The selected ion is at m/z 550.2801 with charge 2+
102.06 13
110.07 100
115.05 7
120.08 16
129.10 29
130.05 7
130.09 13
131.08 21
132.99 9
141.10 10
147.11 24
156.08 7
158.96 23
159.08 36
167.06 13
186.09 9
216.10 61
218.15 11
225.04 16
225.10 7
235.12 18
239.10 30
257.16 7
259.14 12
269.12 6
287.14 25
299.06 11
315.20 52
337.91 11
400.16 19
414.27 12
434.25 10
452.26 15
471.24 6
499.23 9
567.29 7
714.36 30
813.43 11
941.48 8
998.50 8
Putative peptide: TGGAVFDHPAK
Estimated confidence: 0.99
Calculated monoisotopic mass: 1098.5458 Da
Bonds covered: 10 of 10
Protein: Cyclin-T1 (CCNT1, O60563)
Species: Homo sapiens
Residues whose order the peaks leave open: none
Interpreted peaks:
102.06 13 none
110.07 100 imm. H
115.05 7 int(GG)
120.08 16 imm. F
129.10 29 y1-H2O
130.05 7 none
130.09 13 y1-NH3
131.08 21 a2
132.99 9 none
141.10 10 none
147.11 24 y1
156.08 7 none
158.96 23 none
159.08 36 b2
167.06 13 none
186.09 9 int(GGA)
216.10 61 b3
218.15 11 y2
225.04 16 none
225.10 7 none
235.12 18 int(HP)
239.10 30 none
257.16 7 none
259.14 12 a4
269.12 6 b4-H2O
287.14 25 b4
299.06 11 none
315.20 52 y3
337.91 11 none
400.16 19 int(FDH)
414.27 12 none
434.25 10 y4-H2O
452.26 15 y4
471.24 6 none
499.23 9 int(VFDH)
567.29 7 y5
714.36 30 y6
813.43 11 y7
941.48 8 y9
998.50 8 y10

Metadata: The sample comes from Homo sapiens. Ni-NTA purification of 6His-SUMO2(T90K) conjugates from HEK293 cell lysates, Lys-C (optionally Glu-C) digestion, anti-diGly-lysine peptide immunoprecipitation, LC-MS/MS on Q Exactive. Sample details: material: cells; method: Q Exactive LC-MS/MS. Fragmentation technique: HCD.